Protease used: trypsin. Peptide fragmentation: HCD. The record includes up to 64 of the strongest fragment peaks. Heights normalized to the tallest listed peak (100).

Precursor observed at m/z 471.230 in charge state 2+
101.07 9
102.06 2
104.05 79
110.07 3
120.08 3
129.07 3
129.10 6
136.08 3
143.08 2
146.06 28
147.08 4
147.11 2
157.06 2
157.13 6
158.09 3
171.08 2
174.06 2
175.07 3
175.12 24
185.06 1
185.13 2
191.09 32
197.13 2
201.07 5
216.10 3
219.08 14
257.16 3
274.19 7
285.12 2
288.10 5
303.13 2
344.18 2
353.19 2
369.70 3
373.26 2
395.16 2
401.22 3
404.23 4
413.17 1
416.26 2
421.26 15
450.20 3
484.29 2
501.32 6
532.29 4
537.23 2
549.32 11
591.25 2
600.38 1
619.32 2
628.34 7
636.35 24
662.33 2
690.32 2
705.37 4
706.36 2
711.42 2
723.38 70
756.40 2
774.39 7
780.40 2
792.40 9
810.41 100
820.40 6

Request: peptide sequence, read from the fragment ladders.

Given a precursor m/z of 471.230 and a charge of 2+, the neutral mass equals 940.445 Da.

Reading from the C-terminal end, the y series starts at water plus a proton (19.018):
y1 175.12: +156.10 = R
y2 274.19: +99.07 = V
y3 421.26: +147.07 = F
y4 549.32: +128.06 = Q
y5 636.35: +87.03 = S
y6 723.38: +87.03 = S
y7 810.41: +87.03 = S
How far from the last y ion to MH+? 131.04 = M

The spectrum matches MSSSQFVR, whose calculated mass is 940.444 Da.

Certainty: 99%
Marked peaks: 810.41: y7; 104.05: Imm-M; 723.38: y6; 191.09: a2; 636.35: y5; 175.12: y1; 421.26: y3; 219.08: b2; 549.32: y4; 101.07: Imm-Q; 792.40: y7-H2O; 274.19: y2; 288.10: b3-H2O; 201.07: b2-H2O; 404.23: y3-NH3; 532.29: y4-NH3; 705.37: y6-H2O; 147.08: int(SS-CO); 120.08: Imm-F; 175.07: int(SS); 257.16: y2-NH3; 216.10: int(SQ); 450.20: int(SSQF); 158.09: y1-NH3; 353.19: y6-H2O(2+); 706.36: y6-NH3; 157.06: int(SS-H2O); 285.12: int(SSQ-H2O); 619.32: y5-NH3; 303.13: int(SSQ)